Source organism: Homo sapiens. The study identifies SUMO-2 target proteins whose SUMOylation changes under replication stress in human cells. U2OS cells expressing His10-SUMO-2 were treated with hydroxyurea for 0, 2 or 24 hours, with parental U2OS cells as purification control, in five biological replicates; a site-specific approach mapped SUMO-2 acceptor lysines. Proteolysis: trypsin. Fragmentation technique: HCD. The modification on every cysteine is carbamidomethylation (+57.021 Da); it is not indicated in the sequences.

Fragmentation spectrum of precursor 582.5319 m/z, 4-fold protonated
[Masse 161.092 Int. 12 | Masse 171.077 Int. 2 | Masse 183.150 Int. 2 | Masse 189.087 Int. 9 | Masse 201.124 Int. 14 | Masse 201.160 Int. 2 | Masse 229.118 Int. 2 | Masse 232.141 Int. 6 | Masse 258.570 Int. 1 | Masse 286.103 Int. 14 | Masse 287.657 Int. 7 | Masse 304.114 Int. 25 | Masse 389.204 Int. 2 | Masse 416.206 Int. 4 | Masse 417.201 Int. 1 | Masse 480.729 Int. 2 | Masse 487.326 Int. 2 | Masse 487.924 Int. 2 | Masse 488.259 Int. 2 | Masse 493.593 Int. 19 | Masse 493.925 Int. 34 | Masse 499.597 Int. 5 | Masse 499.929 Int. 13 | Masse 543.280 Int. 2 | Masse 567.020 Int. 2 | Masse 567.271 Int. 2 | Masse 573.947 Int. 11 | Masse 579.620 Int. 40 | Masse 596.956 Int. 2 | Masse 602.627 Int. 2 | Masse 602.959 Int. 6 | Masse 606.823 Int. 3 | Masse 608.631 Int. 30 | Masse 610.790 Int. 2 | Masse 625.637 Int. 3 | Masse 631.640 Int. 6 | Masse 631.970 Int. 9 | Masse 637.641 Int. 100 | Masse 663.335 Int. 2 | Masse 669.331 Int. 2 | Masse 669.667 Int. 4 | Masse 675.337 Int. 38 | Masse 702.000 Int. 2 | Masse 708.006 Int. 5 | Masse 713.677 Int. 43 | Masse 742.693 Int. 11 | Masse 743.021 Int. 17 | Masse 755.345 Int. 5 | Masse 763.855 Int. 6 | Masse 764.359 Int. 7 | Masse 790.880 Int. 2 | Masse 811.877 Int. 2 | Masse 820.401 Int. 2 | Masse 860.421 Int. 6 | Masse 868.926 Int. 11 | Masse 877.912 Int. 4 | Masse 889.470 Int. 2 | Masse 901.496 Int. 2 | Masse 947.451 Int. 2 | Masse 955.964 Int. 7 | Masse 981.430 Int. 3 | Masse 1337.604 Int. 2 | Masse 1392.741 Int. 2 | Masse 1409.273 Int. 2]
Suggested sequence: TSDISSPIGSHREEQEGREGR
ID confidence: 99%
PTMs: none
Molecular formula: C92H151N33O38
Theoretical neutral mass: 2326.0898 Da
Matched intensity: 72%
Protein match: Zinc finger protein Rlf (RLF, Q13129)
Fragment matches:
[Masse 161.092 Int. 12 a2 | Masse 171.077 Int. 2 b2-18 | Masse 183.150 Int. 2 n/a | Masse 189.087 Int. 9 b2 | Masse 201.124 Int. 14 int. IS | Masse 201.160 Int. 2 n/a | Masse 229.118 Int. 2 int. DI | Masse 232.141 Int. 6 y2 | Masse 258.570 Int. 1 n/a | Masse 286.103 Int. 14 b3-18 | Masse 287.657 Int. 7 y5(2+) | Masse 304.114 Int. 25 b3 | Masse 389.204 Int. 2 a4 | Masse 416.206 Int. 4 y7(2+) | Masse 417.201 Int. 1 b4 | Masse 480.729 Int. 2 y8(2+) | Masse 487.326 Int. 2 n/a | Masse 487.924 Int. 2 n/a | Masse 488.259 Int. 2 n/a | Masse 493.593 Int. 19 n/a | Masse 493.925 Int. 34 n/a | Masse 499.597 Int. 5 n/a | Masse 499.929 Int. 13 n/a | Masse 543.280 Int. 2 n/a | Masse 567.020 Int. 2 n/a | Masse 567.271 Int. 2 n/a | Masse 573.947 Int. 11 n/a | Masse 579.620 Int. 40 y15(3+) | Masse 596.956 Int. 2 n/a | Masse 602.627 Int. 2 n/a | Masse 602.959 Int. 6 n/a | Masse 606.823 Int. 3 n/a | Masse 608.631 Int. 30 y16(3+) | Masse 610.790 Int. 2 n/a | Masse 625.637 Int. 3 n/a | Masse 631.640 Int. 6 n/a | Masse 631.970 Int. 9 n/a | Masse 637.641 Int. 100 y17(3+) | Masse 663.335 Int. 2 n/a | Masse 669.331 Int. 2 n/a | Masse 669.667 Int. 4 n/a | Masse 675.337 Int. 38 y18(3+) | Masse 702.000 Int. 2 n/a | Masse 708.006 Int. 5 n/a | Masse 713.677 Int. 43 y19(3+) | Masse 742.693 Int. 11 y20(3+) | Masse 743.021 Int. 17 y20(3+)+i | Masse 755.345 Int. 5 y13-17(2+) | Masse 763.855 Int. 6 y13(2+) | Masse 764.359 Int. 7 y13(2+)+i | Masse 790.880 Int. 2 n/a | Masse 811.877 Int. 2 n/a | Masse 820.401 Int. 2 y14(2+) | Masse 860.421 Int. 6 y15-17(2+) | Masse 868.926 Int. 11 y15(2+) | Masse 877.912 Int. 4 n/a | Masse 889.470 Int. 2 n/a | Masse 901.496 Int. 2 n/a | Masse 947.451 Int. 2 y17-17(2+) | Masse 955.964 Int. 7 y17(2+) | Masse 981.430 Int. 3 n/a | Masse 1337.604 Int. 2 n/a | Masse 1392.741 Int. 2 n/a | Masse 1409.273 Int. 2 n/a]